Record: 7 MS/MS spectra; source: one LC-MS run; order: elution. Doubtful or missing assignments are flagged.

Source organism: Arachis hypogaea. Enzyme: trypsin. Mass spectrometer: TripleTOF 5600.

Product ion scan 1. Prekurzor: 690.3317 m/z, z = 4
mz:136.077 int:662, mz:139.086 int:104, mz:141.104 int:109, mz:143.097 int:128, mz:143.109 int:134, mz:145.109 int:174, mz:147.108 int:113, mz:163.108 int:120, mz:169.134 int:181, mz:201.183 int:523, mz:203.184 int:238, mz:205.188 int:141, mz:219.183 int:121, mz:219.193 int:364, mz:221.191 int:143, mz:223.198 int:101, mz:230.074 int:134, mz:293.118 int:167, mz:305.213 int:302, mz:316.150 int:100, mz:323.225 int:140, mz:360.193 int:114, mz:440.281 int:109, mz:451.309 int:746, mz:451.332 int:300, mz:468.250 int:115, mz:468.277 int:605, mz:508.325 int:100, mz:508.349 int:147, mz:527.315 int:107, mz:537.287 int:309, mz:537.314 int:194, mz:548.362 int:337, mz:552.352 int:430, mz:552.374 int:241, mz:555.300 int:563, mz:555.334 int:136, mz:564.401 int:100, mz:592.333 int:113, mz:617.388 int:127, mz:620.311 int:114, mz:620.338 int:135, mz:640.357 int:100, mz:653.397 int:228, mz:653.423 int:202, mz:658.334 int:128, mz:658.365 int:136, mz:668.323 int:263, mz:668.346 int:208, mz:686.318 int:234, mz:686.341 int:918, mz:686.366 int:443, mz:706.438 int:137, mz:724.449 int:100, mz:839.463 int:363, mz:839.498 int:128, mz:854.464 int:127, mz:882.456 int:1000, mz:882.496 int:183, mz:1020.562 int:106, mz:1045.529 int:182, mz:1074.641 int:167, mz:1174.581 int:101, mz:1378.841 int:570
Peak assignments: 451.309 -> y1 +K[+304.2054], 552.374 -> y2 +T, 653.423 -> y3 +T, 724.449 -> y4 +A, 839.463 -> y5 +D, 468.277 -> b1 +[+304.2054]-Y, 555.300 -> b2 +S, 686.341 -> b3 +M, 882.456 -> b5 +PV, 1045.529 -> b6 +Y, 1174.581 -> b7 +E, 706.438 -> y4-H2O, 537.287 -> b2-H2O, 668.346 -> b3-H2O, 440.281 -> a1, 527.315 -> a2, 658.365 -> a3, 316.150 -> internal SID, 360.193 -> internal PVY, 136.077 -> Imm-Y, 305.213 -> tag ion
Likeliest peptide: [+304.2054]-YSMPVYENDDNSSIDATTK[+304.2054]
Chance of being right: 99%
Calculated mass: 2757.3265 Da
Precursor mass error: -10.4 ppm
Explained intensity: 47%
Cleavages seen: 11 of 18
Neutral mass: 2757.298 Da
Residues the ladder does not order: P4-V5, N8-I14

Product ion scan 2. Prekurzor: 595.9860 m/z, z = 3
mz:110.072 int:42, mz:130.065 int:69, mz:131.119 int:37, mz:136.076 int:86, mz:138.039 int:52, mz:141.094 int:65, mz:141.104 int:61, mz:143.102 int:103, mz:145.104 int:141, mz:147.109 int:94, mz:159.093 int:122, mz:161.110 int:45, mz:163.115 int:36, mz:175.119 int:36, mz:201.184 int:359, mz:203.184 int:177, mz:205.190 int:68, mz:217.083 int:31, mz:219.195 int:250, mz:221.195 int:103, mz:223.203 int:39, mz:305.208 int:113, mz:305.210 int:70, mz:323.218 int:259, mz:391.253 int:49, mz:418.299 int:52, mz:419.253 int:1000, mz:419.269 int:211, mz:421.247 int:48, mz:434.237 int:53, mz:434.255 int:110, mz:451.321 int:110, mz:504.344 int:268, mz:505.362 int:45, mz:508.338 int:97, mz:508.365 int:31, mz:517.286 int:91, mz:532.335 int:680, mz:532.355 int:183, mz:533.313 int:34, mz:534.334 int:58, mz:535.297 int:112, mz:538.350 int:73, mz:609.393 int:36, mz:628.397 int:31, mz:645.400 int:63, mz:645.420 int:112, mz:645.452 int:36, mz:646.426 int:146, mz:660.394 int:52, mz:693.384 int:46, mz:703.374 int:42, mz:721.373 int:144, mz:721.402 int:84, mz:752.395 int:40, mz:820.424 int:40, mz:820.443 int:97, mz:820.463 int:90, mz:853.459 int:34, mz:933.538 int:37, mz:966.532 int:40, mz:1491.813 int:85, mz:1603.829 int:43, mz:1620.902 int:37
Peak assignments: 451.321 -> y1 +K[+304.2054], 508.338 -> y2 +G, 752.395 -> y4 +DE, 853.459 -> y5 +T, 966.532 -> y6 +L, 533.313 -> y7²⁺ +V, 434.255 -> b1 +[+304.2054]-E, 535.297 -> b2 +T, 721.373 -> b3 +W, 820.443 -> b4 +V, 933.538 -> b5 +L, 517.286 -> b2-H2O, 703.374 -> b3-H2O, 693.384 -> a3, 159.093 -> Imm-W, 305.210 -> tag ion
Likeliest peptide: [+304.2054]-ETWVLTDEGK[+304.2054]
Chance of being right: 99%
Calculated mass: 1784.9770 Da
Precursor mass error: -22.8 ppm
Explained intensity: 17%
Cleavages seen: 8 of 9
Neutral mass: 1784.936 Da
Residues the ladder does not order: D7-E8

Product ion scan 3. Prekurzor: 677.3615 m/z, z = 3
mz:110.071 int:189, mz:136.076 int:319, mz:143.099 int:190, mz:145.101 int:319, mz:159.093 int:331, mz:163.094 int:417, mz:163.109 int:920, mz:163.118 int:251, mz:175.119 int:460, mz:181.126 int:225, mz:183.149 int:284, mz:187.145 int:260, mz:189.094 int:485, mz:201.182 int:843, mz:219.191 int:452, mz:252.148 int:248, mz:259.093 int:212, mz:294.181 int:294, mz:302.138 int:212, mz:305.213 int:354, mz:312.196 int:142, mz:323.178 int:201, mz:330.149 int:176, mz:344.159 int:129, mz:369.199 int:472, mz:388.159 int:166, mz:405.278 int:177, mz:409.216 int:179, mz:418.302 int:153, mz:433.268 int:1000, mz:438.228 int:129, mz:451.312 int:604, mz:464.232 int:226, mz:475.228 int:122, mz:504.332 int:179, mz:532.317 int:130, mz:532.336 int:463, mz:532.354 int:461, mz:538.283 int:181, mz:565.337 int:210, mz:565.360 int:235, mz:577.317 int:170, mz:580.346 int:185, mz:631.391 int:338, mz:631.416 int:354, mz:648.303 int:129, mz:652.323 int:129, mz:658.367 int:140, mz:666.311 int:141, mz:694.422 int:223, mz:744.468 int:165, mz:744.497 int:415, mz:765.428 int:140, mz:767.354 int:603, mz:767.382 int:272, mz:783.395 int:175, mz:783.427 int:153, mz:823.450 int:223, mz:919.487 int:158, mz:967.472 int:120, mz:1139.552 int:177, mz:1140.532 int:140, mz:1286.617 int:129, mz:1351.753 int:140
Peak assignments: 175.119 -> y1 +R, 409.216 -> y3 +SF, 666.311 -> y5 +EQ, 767.382 -> y6 +T, 967.472 -> y8 +SI, 1139.552 -> y10 +GD, 1286.617 -> y11 +F, 433.268 -> b1 +[+304.2054]-Q, 532.336 -> b2 +V, 631.416 -> b3 +V, 744.497 -> b4 +L, 648.303 -> y5-H2O, 405.278 -> a1, 305.213 -> tag ion
Likeliest peptide: [+304.2054]-QVVLFGDSITEQSFR
Chance of being right: 99%
Calculated mass: 2029.0787 Da
Precursor mass error: -7.9 ppm
Explained intensity: 25%
Cleavages seen: 10 of 14
Neutral mass: 2029.063 Da
Residues the ladder does not order: G6-D7, S8-I9, E11-Q12, S13-F14

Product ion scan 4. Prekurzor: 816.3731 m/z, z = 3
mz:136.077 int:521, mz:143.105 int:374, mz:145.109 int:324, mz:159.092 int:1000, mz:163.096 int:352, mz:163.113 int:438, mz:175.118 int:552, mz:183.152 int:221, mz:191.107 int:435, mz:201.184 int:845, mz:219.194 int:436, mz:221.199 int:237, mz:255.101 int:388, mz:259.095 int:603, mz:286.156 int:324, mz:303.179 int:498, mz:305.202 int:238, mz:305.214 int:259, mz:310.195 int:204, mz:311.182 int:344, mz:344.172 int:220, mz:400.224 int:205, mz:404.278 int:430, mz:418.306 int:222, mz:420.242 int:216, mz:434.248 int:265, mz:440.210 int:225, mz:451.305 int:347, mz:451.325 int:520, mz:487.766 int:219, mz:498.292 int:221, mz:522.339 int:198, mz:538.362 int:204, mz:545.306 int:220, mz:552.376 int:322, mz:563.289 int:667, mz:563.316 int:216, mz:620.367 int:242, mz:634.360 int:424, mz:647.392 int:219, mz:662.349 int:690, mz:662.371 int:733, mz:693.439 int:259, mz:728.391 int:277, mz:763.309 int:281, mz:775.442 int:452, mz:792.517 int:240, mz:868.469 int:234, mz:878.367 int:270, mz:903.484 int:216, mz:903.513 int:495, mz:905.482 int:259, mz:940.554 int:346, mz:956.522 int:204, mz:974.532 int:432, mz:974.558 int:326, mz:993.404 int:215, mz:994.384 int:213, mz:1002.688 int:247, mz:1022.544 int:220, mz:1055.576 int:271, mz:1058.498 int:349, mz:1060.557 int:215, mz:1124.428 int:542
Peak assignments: 175.118 -> y1 +R, 303.179 -> y2 +Q, 763.309 -> y6, 1124.428 -> y9 +MDD, 434.248 -> b1 +[+304.2054]-E, 563.289 -> b2 +E, 662.371 -> b3 +V, 775.442 -> b4 +L, 903.513 -> b5 +Q, 974.558 -> b6 +A, 286.156 -> y2-NH3, 956.522 -> b6-H2O, 634.360 -> a3, 136.077 -> Imm-Y, 159.092 -> Imm-W, 305.214 -> tag ion
Likeliest peptide: [+304.2054]-EEVLQAWYMDDSEEDQR
Chance of being right: 99%
Calculated mass: 2446.0901 Da
Precursor mass error: +3.0 ppm
Explained intensity: 34%
Cleavages seen: 10 of 16
Neutral mass: 2446.097 Da
Residues the ladder does not order: W7-Y8, M9-D11, S12-D15

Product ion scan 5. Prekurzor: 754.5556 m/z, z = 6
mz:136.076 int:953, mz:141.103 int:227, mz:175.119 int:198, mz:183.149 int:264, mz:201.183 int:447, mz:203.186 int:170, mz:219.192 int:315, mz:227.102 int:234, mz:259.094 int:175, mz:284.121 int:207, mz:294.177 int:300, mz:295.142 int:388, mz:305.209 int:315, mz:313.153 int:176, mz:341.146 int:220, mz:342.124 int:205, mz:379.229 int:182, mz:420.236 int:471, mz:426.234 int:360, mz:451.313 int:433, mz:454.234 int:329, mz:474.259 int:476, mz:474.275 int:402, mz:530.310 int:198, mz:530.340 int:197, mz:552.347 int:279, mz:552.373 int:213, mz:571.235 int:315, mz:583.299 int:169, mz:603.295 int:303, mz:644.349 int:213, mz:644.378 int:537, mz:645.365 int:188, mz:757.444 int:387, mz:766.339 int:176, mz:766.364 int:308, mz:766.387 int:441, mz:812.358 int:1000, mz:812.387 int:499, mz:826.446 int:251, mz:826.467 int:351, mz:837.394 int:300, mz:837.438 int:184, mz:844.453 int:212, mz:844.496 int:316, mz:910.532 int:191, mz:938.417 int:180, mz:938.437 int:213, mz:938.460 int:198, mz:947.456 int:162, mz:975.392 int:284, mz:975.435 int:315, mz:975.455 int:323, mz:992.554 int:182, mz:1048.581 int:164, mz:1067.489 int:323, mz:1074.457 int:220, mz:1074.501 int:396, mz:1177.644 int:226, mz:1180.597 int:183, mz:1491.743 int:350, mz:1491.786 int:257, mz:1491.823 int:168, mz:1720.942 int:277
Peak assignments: 451.313 -> y1 +K[+304.2054], 552.373 -> y2 +T, 910.532 -> y6, 1720.942 -> y16, 420.236 -> b1 +[+304.2054]-D, 583.299 -> b2 +Y, 812.387 -> b4 +ND, 975.435 -> b5 +Y, 1074.501 -> b6 +V, 284.121 -> internal PAD, 341.146 -> internal PADG, 426.234 -> internal PAGSI, 571.235 -> internal PEDTQ, 136.076 -> Imm-Y
Likeliest peptide: [+304.2054]-DYNDYVPADGIIFFIAPEDTQIPAGSIGGGTLGVSDTK[+304.2054]
Chance of being right: 60%
Runners-up: something else 40%
Neutral mass: 4521.290 Da

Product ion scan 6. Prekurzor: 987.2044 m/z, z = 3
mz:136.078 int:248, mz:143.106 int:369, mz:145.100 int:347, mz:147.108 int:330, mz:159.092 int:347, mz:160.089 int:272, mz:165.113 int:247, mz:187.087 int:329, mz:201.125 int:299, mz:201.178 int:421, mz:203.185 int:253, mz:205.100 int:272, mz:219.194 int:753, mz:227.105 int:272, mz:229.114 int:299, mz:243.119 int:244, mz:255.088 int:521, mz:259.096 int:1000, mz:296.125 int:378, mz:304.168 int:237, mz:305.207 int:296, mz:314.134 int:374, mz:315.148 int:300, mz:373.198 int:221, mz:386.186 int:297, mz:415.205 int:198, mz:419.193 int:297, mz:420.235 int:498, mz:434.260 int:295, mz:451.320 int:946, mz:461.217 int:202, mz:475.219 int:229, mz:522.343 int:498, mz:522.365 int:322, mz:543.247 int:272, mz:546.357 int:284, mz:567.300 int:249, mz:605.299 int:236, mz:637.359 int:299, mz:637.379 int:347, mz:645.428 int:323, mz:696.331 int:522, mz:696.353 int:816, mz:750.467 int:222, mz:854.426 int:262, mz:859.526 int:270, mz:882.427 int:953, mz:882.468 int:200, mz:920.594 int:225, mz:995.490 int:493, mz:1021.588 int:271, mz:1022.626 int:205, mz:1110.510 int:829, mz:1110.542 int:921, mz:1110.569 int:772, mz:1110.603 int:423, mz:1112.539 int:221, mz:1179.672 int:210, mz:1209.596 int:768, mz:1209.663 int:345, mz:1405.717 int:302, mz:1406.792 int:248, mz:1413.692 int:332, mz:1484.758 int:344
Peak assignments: 451.320 -> y1 +K[+304.2054], 522.365 -> y2 +A, 420.235 -> b1 +[+304.2054]-D, 567.300 -> b2 +F, 696.353 -> b3 +E, 882.427 -> b4 +W, 1110.542 -> b6 +ID, 1209.596 -> b7 +V, 1413.692 -> b9 +FG, 1484.758 -> b10 +A, 296.125 -> internal PES-H2O, 304.168 -> internal VFG, 314.134 -> internal PES, 419.193 -> internal DVFG, 159.092 -> Imm-W
Likeliest peptide: [+304.2054]-DFEWIDVFGAAPESATGLLNAK[+304.2054]
Chance of being right: 90%
Calculated mass: 2958.5588 Da
Precursor mass error: +11.0 ppm
Explained intensity: 32%
Cleavages seen: 10 of 21
Neutral mass: 2958.591 Da
Residues the ladder does not order: I5-D6, F8-G9, A11-N20

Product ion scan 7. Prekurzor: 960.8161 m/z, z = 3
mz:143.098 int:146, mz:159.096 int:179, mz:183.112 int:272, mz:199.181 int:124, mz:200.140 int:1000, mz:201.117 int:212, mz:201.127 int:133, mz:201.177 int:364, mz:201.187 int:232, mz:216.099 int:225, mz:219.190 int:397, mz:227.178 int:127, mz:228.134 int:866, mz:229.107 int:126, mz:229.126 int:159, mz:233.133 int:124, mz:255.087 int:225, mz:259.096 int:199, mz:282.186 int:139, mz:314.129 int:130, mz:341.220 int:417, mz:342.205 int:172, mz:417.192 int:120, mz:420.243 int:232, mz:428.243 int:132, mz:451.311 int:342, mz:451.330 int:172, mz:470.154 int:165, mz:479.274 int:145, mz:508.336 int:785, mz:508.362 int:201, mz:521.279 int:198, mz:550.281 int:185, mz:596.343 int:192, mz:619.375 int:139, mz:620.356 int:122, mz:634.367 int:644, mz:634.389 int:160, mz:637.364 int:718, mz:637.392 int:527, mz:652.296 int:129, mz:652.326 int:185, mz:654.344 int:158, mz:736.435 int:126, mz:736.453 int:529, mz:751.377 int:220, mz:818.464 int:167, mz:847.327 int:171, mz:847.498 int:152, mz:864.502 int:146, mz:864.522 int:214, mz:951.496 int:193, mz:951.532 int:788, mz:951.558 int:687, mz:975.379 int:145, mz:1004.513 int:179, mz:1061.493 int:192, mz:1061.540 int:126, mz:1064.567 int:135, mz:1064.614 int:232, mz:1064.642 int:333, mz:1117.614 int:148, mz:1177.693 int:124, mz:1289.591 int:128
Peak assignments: 652.296 -> y5, 751.377 -> y6 +V, 1061.493 -> y8 +YF, 1289.591 -> y10 +LD, 420.243 -> b1 +[+304.2054]-D, 521.279 -> b2 +T, 634.367 -> b3 +L, 818.464 -> b5 +PS, 1004.513 -> b6 +W, 1117.614 -> b7 +L
Likeliest peptide: [+304.2054]-DTLPSWLTEEDLDYFVSNFER
Chance of being right: 90%
Calculated mass: 2879.3808 Da
Precursor mass error: +15.8 ppm
Explained intensity: 13%
Cleavages seen: 10 of 20
Neutral mass: 2879.426 Da
Residues the ladder does not order: P4-S5, T8-D11, L12-D13, Y14-F15, S17-R21